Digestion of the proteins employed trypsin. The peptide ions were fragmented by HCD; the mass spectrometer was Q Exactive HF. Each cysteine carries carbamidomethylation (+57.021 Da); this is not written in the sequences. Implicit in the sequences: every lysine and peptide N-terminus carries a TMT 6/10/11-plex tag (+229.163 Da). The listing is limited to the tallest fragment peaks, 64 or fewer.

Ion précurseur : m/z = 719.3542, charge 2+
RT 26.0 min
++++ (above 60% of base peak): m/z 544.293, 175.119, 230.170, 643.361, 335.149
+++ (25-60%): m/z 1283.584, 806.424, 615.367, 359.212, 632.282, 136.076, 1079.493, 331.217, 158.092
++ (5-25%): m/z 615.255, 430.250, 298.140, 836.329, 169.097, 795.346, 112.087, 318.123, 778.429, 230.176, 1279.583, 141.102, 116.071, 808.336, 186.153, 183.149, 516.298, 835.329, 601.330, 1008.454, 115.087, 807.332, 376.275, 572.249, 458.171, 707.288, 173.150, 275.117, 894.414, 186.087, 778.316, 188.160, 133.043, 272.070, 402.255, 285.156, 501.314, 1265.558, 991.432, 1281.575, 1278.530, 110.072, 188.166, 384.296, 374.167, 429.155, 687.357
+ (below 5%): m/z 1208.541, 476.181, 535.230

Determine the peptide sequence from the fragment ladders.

A precursor at m/z 719.3542 with charge 2+ means a neutral mass of 1436.694 Da.

In the y series, reading runs from the C-terminus and begins at water plus a proton (19.018):
y1 175.119: +156.101 = R
y2 335.149: +160.030 = C(+57.02)
y4 535.230: +200.081 = a gap that fits A + E (order open)
y5 632.282: +97.052 = P
y6 795.346: +163.064 = Y
y7 894.414: +99.068 = V
y8 1008.454: +114.040 = N
y9 1079.493: +71.039 = A
From the last y ion to the whole peptide (MH+): 358.21 = E with the terminal +229.16

b ladder (N-terminus first), start = proton (1.007):
b1 359.212: +358.205 = E with the terminal +229.16
b2 430.250: +71.038 = A
b3 544.293: +114.043 = N
b4 643.361: +99.068 = V
b5 806.424: +163.063 = Y

What the steps support is EANVYP[200.081]CR; they leave the rest open.

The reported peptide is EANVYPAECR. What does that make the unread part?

Gap 200.081 -> AE (200.080)
Whole peptide: calculated 1436.692 Da, measured 1436.694.

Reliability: almost certain, 99%
Peak assignments: [(175.119, "y1"), (335.149, "y2"), (535.230, "y4"), (632.282, "y5"), (795.346, "y6"), (894.414, "y7"), (1008.454, "y8"), (1079.493, "y9"), (359.212, "b1"), (430.250, "b2"), (544.293, "b3"), (643.361, "b4"), (806.424, "b5"), (158.092, "y1-17"), (318.123, "y2-17"), (615.255, "y5-17"), (778.316, "y6-17"), (991.432, "y8-17"), (331.217, "a1"), (402.255, "a2"), (516.298, "a3"), (615.367, "a4"), (778.429, "a5"), (141.102, "int. PA-28"), (169.097, "int. PA"), (186.087, "int. AN"), (285.156, "int. ANV"), (298.140, "int. PAE"), (458.171, "int. PAEC"), (112.087, "immonium R-17"), (133.043, "immonium C(cam)"), (136.076, "immonium Y"), (230.170, "whole tag")]